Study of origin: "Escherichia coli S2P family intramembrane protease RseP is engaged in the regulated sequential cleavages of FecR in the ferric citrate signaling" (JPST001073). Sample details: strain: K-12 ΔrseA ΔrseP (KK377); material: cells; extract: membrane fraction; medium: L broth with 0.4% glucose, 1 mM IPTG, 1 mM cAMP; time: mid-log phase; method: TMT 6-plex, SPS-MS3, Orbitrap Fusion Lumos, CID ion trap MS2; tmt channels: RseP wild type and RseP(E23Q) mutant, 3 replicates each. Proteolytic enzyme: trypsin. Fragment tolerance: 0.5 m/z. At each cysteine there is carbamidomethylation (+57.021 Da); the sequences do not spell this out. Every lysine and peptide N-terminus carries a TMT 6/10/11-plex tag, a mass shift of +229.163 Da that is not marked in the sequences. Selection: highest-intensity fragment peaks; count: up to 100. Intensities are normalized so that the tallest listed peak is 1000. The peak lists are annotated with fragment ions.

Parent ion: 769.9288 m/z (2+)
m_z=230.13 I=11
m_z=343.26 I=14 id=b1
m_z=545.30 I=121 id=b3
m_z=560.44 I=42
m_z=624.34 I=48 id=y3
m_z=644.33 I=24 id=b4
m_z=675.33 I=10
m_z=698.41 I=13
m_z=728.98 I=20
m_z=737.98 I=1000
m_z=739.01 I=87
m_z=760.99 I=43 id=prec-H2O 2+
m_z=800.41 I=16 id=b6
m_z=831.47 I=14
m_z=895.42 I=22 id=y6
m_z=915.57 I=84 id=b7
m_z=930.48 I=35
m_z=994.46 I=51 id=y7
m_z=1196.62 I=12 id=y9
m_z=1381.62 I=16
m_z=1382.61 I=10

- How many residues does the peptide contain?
  Peptide length = 10 residues.

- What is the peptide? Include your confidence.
  LSDVGVDTM(ox)K - 99%